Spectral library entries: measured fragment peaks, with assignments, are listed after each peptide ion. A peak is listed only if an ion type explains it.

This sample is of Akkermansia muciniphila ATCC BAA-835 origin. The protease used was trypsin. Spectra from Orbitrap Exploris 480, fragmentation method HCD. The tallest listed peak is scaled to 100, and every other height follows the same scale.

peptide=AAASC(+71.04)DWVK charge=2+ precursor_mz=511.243
115.087 / 77 <a2>
129.102 / 14 <y1-H2O>
130.086 / 7 <y1-NH3>
131.081 / 7 <internal AS-CO>
143.081 / 88 <b2>
147.113 / 15 <y1>
159.077 / 8 <internal AS>
214.119 / 12 <b3>
246.181 / 8 <y2>
290.081 / 5 <internal C(+71.04)D>
361.171 / 4 <y5²⁺>
377.113 / 14 <internal SC(+71.04)D>
404.686 / 13 <y6²⁺>
431.199 / 8 <y7-H2O²⁺>
432.259 / 15 <y3>
440.205 / 8 <y7²⁺>
448.153 / 10 <internal ASC(+71.04)D>
466.718 / 9 <y8-H2O²⁺>
476.159 / 9 <internal C(+71.04)DW>
547.291 / 17 <y4>
563.193 / 9 <internal SC(+71.04)DW>
721.328 / 42 <y5>
790.355 / 4 <y6-H2O>
808.366 / 87 <y6>
861.401 / 8 <y7-H2O>
879.403 / 100 <y7>
950.441 / 18 <y8>
Posterior probability: 0.90

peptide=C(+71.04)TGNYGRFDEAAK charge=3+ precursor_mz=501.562
129.102 / 49 <y1-H2O>
130.086 / 29 <y1-NH3>
145.097 / 99 <y3²⁺>
147.058 / 36 <a1>
147.113 / 52 <y1>
200.140 / 8 <y2-H2O>
218.150 / 39 <y2>
248.106 / 15 <a2>
276.103 / 7 <b2>
289.187 / 14 <y3>
400.222 / 8 <y4-H2O>
418.229 / 21 <y4>
447.230 / 11 <y8²⁺>
528.760 / 14 <y9²⁺>
585.781 / 15 <y10²⁺>
605.779 / 8 <y11-NH3²⁺>
614.290 / 100 <y11²⁺>
656.309 / 7 <y12-NH3²⁺>
664.814 / 55 <y12²⁺>
893.452 / 10 <y8>
Posterior probability: 0.90

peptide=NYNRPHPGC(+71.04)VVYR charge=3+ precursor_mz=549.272
110.071 / 55 <Imm-H>
136.075 / 13 <Imm-Y>
155.082 / 8 <internal PG>
175.119 / 21 <y1>
250.118 / 22 <a2>
329.128 / 9 <internal PGC(+71.04)>
432.724 / 100 <y7²⁺>
437.251 / 16 <y3>
536.322 / 16 <y4>
543.599 / 22 <precursor-NH3³⁺>
605.281 / 6 <b10²⁺>
627.828 / 6 <y10²⁺>
645.314 / 6 <b5>
676.341 / 9 <y11-NH3²⁺>
684.851 / 46 <y11²⁺>
710.366 / 27 <y5>
754.375 / 27 <a6>
765.342 / 10 <b6-NH3>
766.379 / 24 <y12²⁺>
767.387 / 66 <y6>
782.368 / 75 <b6>
864.440 / 51 <y7>
Posterior probability: 0.90